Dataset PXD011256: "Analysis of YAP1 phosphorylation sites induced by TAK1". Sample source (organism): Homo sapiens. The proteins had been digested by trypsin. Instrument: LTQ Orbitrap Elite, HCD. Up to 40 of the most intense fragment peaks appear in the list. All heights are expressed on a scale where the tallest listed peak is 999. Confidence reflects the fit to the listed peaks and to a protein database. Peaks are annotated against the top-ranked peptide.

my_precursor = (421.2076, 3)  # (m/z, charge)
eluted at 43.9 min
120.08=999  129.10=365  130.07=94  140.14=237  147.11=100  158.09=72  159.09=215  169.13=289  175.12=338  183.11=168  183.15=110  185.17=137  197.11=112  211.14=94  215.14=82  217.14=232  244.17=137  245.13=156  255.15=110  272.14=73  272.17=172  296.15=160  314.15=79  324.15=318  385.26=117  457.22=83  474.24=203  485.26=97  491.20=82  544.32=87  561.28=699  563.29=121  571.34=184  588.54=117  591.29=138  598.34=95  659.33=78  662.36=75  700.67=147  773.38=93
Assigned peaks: y1-NH3 (158.09); y1 (175.12); a2 (217.14); b2 (245.13); y2-NH3 (272.14); y8+++ (296.15); y4-NH3 (457.22); y4 (474.24); b4 (491.20); y5 (561.28)
Suggested sequence: LMMDPLSGQNR (near certain)
Modified residues: none | Calculated mass: 1260.5955 Da | Bond coverage: 6 of 10 | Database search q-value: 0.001 | Protein match: Heterogeneous nuclear ribonucleoprotein R (HNRNPR, O43390) | Species: Homo sapiens | Measured neutral mass: 1260.601 Da